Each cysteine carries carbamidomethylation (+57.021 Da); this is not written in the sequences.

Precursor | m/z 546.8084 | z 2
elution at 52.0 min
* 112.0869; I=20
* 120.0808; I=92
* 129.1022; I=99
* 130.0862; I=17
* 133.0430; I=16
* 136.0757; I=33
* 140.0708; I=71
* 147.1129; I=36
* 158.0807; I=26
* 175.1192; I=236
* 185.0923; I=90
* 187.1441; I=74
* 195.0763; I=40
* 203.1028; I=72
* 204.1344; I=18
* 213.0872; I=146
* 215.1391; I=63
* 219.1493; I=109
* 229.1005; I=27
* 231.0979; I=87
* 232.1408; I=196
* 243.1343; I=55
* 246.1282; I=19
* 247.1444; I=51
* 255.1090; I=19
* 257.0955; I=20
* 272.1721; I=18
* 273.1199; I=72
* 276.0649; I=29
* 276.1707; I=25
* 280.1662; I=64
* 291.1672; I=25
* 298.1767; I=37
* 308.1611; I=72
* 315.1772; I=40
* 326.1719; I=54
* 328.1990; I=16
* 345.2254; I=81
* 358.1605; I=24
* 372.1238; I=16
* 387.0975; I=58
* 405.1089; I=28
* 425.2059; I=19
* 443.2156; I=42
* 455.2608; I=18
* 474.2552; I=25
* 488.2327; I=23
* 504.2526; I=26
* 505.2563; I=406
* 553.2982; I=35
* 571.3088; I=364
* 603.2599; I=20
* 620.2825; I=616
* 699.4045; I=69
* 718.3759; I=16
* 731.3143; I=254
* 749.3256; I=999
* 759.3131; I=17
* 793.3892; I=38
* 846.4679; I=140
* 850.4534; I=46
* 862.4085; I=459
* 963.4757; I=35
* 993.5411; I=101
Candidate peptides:
- VFFKPPTEK 0.99
PTMs: none
Cleavages seen: 6 of 8
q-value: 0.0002
Protein match: Cytochrome c domain-containing protein (g.21650, A0A1B6GMI2)
Location: 184-192
Observed mass: 1091.602 Da
Order not shown by the fragments: P6-E8
Fragment matches: 147.11 is y1, 474.26 is y4, 571.31 is y5, 699.40 is y6, 846.47 is y7, 993.54 is y8, 247.14 is b2, 129.10 is y1-H2O, 130.09 is y1-NH3, 553.30 is y5-H2O, 219.15 is a2, 120.08 is Imm-F
Probably mixed in: ETIEDCIGR/2 at m/z 546.75, with 175.12 is y1, 231.10 is b2, 232.14 is y2, 345.23 is y3, 505.26 is y4, 620.28 is y5, 749.33 is y6, 862.41 is y7

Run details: Experimental condition: organism: Cuerna striata; material: spermatostyles (pooled from several males); extract: SDS-PAGE gel slice, in-gel tryptic digest; fraction: gel slice 2. Protease for the digest: trypsin. MS used: Orbitrap Fusion Lumos.